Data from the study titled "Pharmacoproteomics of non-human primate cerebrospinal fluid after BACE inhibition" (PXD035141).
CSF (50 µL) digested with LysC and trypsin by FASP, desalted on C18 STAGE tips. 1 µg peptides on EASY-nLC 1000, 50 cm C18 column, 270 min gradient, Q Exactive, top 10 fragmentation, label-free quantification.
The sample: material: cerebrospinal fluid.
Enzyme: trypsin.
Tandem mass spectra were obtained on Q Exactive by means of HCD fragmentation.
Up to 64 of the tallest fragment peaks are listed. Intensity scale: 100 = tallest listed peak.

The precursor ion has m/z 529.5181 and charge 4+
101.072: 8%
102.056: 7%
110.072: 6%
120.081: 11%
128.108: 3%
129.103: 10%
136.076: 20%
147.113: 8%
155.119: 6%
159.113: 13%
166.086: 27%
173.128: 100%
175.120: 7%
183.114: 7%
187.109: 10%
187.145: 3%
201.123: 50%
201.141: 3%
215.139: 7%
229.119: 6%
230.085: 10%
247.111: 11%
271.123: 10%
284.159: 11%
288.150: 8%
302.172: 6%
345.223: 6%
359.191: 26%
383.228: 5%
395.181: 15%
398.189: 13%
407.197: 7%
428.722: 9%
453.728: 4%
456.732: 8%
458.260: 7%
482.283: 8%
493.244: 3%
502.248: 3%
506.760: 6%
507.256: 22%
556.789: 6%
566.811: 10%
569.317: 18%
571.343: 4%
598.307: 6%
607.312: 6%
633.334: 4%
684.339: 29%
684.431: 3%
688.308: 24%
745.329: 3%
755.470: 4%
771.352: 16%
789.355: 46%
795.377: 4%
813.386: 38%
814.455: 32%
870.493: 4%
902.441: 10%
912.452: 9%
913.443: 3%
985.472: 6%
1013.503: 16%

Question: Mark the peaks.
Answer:
ion	m/z
y1 +R	175.12
y3 +GL	345.22
y4 +H	482.28
y5 +S	569.32
y6 +N(+0.98)	684.34
y7 +E	813.39
y7^2	407.20
y8 +V	912.45
y8^2	456.73
y9 +T	1013.50
y9^2	507.26
y10^2 +V	556.79
y11^2 +T	607.31
b2 +MR	288.15
b6	688.31
b7 +T	789.36
b7^2	395.18
b8 +I	902.44
b9^2 +T	502.25
y7-18	795.38
y7-18^2	398.19
y11-18^2	598.31
b2-17	271.12
b7-18	771.35
b9-18	985.47
b9-18^2	493.24
int. TV-28	173.13
int. TV-18	183.11
int. TI-28	187.15
int. TV	201.12
int. TI	215.14
int. VE	229.12
int. TVT-18	284.16
int. TVT	302.17
imm(E)	102.06
imm(H)	110.07

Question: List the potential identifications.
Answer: MRPSTDTITVTVEN(+0.98)SHGLR [99%]

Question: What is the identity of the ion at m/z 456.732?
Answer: m/z 456.732 represents y8^2, namely the last 8 residues (VENSHGLR), charge 2+.

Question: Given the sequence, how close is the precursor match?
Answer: The computed m/z is 529.5179; the error is therefore +0.3 ppm.

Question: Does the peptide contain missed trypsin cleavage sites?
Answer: None.